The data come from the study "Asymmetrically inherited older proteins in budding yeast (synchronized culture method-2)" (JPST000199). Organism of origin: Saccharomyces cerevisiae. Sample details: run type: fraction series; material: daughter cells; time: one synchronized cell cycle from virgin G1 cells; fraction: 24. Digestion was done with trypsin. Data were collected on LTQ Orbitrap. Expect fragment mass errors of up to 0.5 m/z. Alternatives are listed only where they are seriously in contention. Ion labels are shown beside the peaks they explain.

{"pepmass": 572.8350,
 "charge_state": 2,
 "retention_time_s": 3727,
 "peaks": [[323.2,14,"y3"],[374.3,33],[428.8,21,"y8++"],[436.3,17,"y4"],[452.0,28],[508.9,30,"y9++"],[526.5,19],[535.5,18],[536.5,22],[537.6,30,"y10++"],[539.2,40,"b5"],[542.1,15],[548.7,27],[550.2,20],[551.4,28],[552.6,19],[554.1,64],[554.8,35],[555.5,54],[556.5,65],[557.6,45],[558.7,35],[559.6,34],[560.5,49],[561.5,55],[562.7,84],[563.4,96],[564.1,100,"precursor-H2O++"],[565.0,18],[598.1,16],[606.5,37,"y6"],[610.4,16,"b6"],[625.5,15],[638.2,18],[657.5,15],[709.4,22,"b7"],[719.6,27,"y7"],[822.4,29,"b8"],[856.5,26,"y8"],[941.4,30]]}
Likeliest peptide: AGC[+57.0215]HIAVILGK[+6.0201]
Confidence: 0.99
Alternatives: none close
Modifications: carbamidomethylation on C3 and a heavy SILAC label on K11 | Chemical formula: C44[13C]6H87N15O13S | Explained intensity: 30% | Source protein: Histidine--tRNA ligase, mitochondrial (HTS1, P07263) | Position in protein: 480-490 | Observed mass: 1143.655 Da